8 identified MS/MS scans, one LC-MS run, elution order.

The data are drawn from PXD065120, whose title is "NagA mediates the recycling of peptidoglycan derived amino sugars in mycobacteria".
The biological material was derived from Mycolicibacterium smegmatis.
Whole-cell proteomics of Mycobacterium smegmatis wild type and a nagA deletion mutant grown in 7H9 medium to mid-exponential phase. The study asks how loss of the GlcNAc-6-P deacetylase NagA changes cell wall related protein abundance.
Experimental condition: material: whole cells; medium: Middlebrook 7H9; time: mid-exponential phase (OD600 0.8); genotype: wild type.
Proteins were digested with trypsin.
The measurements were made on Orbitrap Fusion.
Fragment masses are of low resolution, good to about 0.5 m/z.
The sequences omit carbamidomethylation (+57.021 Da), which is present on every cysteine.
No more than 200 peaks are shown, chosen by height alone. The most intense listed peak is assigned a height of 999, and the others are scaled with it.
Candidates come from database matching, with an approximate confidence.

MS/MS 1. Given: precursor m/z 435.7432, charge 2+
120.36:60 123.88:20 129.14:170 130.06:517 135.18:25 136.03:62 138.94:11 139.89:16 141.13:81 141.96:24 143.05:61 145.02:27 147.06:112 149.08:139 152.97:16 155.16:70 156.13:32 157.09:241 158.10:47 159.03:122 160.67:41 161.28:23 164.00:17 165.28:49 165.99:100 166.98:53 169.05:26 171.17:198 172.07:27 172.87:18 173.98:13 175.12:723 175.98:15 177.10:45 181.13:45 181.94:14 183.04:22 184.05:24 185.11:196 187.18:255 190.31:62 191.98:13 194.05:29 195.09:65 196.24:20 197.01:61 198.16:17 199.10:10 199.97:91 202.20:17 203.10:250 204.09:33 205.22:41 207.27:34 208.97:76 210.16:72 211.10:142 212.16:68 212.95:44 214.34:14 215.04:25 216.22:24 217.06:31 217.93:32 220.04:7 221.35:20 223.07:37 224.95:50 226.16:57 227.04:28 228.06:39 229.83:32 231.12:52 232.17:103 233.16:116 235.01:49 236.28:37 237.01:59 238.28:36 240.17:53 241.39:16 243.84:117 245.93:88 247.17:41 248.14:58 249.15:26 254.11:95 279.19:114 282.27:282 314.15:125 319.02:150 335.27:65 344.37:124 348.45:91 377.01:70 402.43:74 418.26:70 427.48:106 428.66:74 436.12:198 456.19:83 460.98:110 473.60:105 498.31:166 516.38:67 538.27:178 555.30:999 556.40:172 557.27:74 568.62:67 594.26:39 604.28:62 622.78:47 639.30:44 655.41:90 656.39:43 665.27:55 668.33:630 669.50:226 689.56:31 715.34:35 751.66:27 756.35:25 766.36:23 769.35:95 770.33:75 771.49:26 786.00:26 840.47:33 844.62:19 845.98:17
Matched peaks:
498.31 y4
555.30 y5
668.33 y6
769.35 y7
203.10 b2
157.09 y1-H2O
538.27 y5-NH3
185.11 b2-H2O
175.12 y1 or a2
556.40 y5 13C
669.50 y6 13C
Sequences that fit:
1) TTIGSHVR, near certain

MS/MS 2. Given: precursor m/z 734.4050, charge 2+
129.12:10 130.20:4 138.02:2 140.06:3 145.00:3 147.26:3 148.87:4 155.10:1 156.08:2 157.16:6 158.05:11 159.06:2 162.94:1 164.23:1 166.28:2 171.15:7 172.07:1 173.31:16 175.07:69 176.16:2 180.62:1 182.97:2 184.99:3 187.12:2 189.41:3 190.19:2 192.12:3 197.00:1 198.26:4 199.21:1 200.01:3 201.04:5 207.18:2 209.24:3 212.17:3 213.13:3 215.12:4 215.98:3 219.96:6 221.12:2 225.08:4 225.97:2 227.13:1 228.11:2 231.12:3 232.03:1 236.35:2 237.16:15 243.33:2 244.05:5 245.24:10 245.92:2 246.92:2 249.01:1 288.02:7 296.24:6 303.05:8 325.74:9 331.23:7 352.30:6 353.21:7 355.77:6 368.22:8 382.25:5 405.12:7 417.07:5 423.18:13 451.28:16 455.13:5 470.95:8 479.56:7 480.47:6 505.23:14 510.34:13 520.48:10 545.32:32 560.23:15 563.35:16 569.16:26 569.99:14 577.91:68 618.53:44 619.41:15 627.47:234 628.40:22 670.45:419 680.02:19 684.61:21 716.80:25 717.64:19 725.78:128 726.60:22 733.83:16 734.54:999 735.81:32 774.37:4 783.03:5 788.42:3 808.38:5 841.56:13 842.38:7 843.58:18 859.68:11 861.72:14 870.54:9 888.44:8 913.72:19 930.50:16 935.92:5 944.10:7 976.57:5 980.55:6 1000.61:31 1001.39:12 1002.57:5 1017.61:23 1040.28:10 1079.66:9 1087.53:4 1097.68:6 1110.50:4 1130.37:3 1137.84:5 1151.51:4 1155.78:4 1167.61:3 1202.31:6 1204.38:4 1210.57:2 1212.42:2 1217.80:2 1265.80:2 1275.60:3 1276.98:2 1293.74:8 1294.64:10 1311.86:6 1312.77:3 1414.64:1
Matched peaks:
175.07 y1
930.50 y9
1017.61 y10
577.91 y11++
627.47 y12++
451.28 b4
158.05 y1-NH3
841.56 y8-H2O
1000.61 y10-NH3
618.53 y12-H2O++
423.18 a4
510.34 a5
725.78 p-H2O++
842.38 y8-H2O 13C
Sequences that fit:
1) VDVHSAAATTALRR, near certain

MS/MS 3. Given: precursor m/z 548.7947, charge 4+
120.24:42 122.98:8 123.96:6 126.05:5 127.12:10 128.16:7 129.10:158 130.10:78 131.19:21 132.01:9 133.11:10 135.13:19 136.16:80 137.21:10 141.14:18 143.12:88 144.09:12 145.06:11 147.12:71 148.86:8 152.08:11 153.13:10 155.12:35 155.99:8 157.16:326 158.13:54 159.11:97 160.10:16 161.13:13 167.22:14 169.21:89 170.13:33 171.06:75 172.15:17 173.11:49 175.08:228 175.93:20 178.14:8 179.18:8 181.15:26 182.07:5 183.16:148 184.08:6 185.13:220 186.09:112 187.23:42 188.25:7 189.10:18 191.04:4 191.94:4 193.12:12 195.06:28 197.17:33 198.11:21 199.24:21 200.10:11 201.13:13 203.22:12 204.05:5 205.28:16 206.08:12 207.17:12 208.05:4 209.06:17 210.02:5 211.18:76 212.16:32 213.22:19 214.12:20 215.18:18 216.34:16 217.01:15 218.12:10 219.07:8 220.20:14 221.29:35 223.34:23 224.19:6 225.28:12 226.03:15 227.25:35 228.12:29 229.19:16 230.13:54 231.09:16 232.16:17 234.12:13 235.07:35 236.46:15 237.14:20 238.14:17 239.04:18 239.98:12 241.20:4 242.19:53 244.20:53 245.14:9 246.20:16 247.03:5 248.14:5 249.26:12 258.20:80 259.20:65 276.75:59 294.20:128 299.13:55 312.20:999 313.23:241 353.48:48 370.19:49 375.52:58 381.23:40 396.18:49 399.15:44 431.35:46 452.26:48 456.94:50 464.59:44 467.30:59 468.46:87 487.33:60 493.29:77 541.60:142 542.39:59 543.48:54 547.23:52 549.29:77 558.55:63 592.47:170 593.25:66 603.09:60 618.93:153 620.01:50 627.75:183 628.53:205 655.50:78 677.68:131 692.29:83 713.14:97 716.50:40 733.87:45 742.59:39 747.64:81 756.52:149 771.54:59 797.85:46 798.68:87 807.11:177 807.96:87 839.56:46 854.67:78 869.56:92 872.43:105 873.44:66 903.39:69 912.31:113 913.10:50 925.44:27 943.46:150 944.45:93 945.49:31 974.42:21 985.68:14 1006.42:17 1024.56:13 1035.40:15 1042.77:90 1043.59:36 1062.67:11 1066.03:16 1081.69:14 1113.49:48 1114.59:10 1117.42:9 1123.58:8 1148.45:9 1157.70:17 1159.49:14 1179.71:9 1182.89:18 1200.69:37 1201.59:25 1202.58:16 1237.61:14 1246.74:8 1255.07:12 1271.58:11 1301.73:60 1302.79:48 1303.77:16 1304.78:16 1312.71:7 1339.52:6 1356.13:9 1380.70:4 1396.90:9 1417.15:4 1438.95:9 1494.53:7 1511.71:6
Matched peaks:
175.08 y1
312.20 y2
692.29 y6
468.46 y8++
592.47 y10++
627.75 y11++
677.68 y12++
713.14 y13++
756.52 y14++
807.11 y15++
912.31 y17++
185.13 b2
242.19 b3
370.19 b4
467.30 b5
839.56 b9
294.20 y2-H2O
618.93 y11-H2O++
747.64 y14-H2O++
157.16 a2 or y1-H2O
Sequences that fit:
1) ALGQPLTSAVATFSRPAPDHR, near certain

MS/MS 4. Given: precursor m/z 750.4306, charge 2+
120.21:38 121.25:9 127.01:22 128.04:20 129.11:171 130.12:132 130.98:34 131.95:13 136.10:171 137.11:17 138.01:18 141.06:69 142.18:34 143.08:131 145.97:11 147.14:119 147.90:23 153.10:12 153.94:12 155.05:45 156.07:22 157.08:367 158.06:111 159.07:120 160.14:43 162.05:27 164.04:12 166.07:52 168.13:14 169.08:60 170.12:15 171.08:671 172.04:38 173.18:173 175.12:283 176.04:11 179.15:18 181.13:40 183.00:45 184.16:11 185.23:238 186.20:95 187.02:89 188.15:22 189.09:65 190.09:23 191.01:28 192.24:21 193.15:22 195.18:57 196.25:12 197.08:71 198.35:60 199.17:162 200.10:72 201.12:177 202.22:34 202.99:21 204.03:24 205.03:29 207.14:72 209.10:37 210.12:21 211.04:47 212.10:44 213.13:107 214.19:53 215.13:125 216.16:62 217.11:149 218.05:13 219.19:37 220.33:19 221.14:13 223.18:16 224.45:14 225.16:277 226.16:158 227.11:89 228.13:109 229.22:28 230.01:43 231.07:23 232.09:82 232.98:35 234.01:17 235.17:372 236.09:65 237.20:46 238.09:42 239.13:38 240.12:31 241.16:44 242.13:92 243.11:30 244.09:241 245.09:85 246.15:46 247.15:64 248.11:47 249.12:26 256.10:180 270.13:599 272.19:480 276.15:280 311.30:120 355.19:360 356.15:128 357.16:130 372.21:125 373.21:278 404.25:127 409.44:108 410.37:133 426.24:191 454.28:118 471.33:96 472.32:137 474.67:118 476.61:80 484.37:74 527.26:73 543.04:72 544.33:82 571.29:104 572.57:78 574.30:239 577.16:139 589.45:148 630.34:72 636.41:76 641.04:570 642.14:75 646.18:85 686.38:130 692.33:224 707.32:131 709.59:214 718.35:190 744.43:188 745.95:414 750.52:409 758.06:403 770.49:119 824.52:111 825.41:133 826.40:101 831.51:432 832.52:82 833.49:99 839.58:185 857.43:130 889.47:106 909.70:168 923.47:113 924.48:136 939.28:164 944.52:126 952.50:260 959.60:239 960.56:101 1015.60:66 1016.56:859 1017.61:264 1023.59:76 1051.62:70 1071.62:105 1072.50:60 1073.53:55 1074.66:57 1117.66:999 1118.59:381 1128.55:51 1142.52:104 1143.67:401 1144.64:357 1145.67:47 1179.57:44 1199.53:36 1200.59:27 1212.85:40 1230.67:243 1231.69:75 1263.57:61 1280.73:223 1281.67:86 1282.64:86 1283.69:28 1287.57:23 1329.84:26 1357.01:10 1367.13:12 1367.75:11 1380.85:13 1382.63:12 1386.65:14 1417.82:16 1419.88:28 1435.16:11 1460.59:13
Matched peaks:
175.12 y1
232.09 y2
404.25 y4
574.30 y6
744.43 y8
831.51 y9
959.60 y11
1016.56 y12
1117.66 y13
1230.67 y14
1329.84 y15
171.08 b2
270.13 b3
484.37 b5
157.08 y1-H2O
215.13 y2-NH3
143.08 a2
242.13 a3
832.52 y9 13C
960.56 y11 13C
1017.61 y12 13C
1118.59 y13 13C
1231.69 y14 13C
Sequences that fit:
1) VAVITGGASGIGLATGR, near certain

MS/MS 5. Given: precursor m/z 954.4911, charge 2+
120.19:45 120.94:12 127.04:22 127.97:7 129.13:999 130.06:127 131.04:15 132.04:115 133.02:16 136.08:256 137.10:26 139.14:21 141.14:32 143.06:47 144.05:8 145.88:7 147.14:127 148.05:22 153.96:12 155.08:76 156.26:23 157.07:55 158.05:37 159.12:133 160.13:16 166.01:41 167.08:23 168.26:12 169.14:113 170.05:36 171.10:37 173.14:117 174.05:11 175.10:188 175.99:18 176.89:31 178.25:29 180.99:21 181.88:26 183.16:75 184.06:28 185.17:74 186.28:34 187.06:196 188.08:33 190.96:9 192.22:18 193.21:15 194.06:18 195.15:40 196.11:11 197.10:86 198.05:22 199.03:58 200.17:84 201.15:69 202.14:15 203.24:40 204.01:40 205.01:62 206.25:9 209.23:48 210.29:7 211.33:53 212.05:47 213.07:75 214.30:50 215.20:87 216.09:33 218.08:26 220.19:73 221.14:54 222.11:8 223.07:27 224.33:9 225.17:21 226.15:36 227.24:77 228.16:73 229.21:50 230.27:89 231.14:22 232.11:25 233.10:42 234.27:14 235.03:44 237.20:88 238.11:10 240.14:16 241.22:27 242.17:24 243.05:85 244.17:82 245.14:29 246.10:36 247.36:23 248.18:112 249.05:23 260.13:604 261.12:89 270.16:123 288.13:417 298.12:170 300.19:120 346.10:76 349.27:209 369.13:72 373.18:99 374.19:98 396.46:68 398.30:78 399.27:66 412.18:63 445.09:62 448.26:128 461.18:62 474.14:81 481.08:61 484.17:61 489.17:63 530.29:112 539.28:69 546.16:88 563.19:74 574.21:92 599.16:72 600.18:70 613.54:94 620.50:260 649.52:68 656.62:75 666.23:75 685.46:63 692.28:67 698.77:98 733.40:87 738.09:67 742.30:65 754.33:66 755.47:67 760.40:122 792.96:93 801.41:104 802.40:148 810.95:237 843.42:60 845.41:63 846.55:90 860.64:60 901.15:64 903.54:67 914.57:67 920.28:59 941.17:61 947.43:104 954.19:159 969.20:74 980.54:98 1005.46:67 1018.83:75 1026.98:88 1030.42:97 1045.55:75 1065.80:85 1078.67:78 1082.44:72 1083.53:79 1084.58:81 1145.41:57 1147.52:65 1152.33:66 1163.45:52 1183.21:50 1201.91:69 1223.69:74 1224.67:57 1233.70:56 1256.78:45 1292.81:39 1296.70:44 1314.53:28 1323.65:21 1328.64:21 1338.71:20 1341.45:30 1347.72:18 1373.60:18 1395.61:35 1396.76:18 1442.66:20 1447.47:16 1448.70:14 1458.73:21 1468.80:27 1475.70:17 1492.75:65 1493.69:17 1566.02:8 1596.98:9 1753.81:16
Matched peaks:
147.14 y1
248.18 y2
349.27 y3
448.26 y4
620.50 y6
733.40 y7
846.55 y8
947.43 y9
1223.69 y11
1338.71 y12
1492.75 y14
810.95 y15++
288.13 b2
685.46 b6
129.13 y1-H2O
270.16 b2-H2O
398.30 b3-H2O
1045.55 b9-NH3
1328.64 b12-NH3
1442.66 b13-H2O
260.13 a2
120.19 immonium F
159.12 immonium W
1224.67 y11 13C
1493.69 y14 13C
Sequences that fit:
1) TWKPGDFETLLGDVTTK, near certain

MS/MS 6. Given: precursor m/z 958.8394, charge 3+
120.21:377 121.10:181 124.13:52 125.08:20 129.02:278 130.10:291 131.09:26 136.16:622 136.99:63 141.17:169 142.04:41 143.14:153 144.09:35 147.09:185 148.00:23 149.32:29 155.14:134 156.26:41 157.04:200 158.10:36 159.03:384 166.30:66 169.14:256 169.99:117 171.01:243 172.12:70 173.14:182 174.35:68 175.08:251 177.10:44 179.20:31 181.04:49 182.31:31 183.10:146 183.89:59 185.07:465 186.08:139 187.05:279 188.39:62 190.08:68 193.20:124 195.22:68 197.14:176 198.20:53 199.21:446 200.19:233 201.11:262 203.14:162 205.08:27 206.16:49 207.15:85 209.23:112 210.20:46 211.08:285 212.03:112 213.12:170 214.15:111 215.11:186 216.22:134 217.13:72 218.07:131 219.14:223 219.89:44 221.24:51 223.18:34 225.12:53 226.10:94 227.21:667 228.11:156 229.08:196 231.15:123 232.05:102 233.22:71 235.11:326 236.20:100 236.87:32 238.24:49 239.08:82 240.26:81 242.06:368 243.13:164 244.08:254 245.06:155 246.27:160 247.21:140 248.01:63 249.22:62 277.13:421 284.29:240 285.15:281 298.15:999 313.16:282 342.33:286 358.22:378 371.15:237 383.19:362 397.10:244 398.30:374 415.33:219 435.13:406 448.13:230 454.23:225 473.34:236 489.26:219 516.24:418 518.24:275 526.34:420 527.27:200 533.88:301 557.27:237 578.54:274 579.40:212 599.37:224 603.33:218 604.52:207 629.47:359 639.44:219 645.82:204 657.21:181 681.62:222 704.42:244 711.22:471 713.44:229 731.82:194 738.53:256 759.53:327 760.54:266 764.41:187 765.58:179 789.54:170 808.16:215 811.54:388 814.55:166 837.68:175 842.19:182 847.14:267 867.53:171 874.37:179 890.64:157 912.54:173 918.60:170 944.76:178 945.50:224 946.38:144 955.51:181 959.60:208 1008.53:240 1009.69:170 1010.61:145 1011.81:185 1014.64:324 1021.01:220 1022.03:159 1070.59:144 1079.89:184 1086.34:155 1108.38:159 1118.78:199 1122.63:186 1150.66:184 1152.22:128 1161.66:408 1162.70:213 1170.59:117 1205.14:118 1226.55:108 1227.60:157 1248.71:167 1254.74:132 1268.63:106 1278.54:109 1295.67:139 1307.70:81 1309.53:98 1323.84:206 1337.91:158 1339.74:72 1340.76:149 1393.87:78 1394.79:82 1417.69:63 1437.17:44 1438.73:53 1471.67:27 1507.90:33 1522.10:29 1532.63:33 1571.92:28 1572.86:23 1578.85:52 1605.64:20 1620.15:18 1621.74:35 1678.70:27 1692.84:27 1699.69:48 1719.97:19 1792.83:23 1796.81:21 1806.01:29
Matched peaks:
147.09 y1
246.27 y2
603.33 y5
1307.70 y12
1719.97 y16
398.30 b4
235.11 b5++
711.22 b7
578.54 b11++
1226.55 b12
1339.74 b13
842.19 b16++
1079.89 b21++
130.10 y1-NH3
489.26 y4-NH3
242.06 a2
129.02 a1 or y1-H2O
1008.53 b10 or b19++
120.21 immonium F
Sequences that fit:
1) RLGAALEPAEFALLDDADFAANPFLVK, very likely

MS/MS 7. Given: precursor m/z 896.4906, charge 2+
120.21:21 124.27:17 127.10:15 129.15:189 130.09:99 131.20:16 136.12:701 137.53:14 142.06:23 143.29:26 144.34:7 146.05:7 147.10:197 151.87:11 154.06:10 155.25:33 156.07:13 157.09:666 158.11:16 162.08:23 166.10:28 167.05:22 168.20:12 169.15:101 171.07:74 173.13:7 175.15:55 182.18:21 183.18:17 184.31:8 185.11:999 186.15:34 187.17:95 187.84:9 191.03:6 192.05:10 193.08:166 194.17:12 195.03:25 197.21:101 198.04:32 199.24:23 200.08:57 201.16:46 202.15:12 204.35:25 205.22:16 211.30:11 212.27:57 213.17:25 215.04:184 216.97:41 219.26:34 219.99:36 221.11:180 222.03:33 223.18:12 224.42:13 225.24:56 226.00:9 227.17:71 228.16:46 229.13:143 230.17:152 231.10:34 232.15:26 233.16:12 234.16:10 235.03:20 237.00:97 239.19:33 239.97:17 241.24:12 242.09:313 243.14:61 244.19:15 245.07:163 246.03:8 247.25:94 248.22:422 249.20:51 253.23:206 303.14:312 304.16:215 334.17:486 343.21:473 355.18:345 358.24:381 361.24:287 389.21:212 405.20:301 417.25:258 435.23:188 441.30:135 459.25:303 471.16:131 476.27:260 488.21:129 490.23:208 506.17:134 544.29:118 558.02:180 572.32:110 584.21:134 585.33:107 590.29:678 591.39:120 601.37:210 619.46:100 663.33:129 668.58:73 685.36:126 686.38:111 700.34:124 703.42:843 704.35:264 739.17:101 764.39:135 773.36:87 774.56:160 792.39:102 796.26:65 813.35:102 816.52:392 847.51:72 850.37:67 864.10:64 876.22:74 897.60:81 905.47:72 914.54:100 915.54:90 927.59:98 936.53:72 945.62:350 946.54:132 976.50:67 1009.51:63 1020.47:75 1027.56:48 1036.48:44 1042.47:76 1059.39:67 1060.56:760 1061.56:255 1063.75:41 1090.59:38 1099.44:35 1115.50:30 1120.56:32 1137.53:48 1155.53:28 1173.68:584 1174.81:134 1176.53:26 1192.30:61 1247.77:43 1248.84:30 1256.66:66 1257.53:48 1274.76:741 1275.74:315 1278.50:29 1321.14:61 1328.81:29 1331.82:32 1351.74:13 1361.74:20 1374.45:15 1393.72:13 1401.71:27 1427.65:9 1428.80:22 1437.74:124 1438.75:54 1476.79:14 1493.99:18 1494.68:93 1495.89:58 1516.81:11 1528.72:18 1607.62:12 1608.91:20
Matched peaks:
147.10 y1
248.22 y2
361.24 y3
476.27 y4
590.29 y5
703.42 y6
816.52 y7
945.62 y8
1060.56 y9
1173.68 y10
1274.76 y11
1437.74 y12
1494.68 y13
185.11 b2
355.18 b4
619.46 b6
847.51 b8
976.50 b9
129.15 y1-H2O
230.17 y2-H2O
343.21 y3-H2O
459.25 y4-NH3
572.32 y5-H2O
685.36 y6-H2O
1042.47 y9-H2O
1256.66 y11-H2O
601.37 b6-H2O
157.09 a2
490.23 a5
136.12 immonium Y
704.35 y6 13C
946.54 y8 13C
1061.56 y9 13C
1174.81 y10 13C
1257.53 y11-H2O 13C
1275.74 y11 13C
1438.75 y12 13C
Sequences that fit:
1) LAIGYTLDEILNDITK, near certain

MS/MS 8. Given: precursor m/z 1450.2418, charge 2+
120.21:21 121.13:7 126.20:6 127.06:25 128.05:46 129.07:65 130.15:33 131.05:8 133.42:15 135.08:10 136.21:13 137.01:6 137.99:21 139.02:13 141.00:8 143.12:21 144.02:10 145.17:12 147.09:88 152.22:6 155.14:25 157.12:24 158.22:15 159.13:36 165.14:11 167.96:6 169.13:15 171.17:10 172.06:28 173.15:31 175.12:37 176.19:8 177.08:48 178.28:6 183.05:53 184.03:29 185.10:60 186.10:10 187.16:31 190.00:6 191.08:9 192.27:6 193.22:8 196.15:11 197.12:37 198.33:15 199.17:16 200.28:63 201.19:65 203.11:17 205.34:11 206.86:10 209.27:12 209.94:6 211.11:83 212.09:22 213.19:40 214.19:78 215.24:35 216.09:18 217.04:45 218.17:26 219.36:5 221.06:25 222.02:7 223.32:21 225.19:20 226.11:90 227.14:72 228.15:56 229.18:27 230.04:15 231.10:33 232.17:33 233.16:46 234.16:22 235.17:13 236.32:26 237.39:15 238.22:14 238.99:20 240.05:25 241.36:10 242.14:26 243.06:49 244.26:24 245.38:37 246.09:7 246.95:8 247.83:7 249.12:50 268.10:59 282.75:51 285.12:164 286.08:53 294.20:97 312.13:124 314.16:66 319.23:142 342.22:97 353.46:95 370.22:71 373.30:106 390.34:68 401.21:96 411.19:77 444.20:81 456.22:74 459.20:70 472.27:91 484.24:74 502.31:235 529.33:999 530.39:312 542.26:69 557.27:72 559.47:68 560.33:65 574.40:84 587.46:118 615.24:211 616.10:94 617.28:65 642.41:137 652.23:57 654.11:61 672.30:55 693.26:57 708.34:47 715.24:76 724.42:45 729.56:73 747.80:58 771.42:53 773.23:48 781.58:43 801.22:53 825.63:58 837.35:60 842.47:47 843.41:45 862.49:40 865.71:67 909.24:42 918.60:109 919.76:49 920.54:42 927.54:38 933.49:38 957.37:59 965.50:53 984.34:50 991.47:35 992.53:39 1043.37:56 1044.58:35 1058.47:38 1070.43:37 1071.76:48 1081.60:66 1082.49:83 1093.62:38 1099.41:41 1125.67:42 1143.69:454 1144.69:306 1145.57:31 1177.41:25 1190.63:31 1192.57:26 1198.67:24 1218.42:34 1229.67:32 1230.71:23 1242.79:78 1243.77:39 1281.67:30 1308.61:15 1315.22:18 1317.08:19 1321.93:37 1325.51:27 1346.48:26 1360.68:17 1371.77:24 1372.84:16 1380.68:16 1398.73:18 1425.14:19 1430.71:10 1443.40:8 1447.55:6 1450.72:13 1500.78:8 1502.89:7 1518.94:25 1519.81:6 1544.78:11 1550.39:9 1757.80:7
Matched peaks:
147.09 y1
218.17 y2
319.23 y3
529.33 y5
642.41 y6
771.42 y7
918.60 y8
1143.69 y11
1242.79 y12
1371.77 y13
228.15 b2
285.12 b3
992.53 b10
129.07 y1-H2O
201.19 y2-NH3
1125.67 y11-H2O
211.11 b2-NH3
268.10 b3-NH3
672.30 b7-NH3
370.22 a4
574.40 a6
120.21 immonium F
530.39 y5 13C
919.76 y8 13C
1144.69 y11 13C
1243.77 y12 13C
1372.84 y13 13C
Sequences that fit:
1) INGLGFSSDTLEFFEVPGAFEIPLTAK, very likely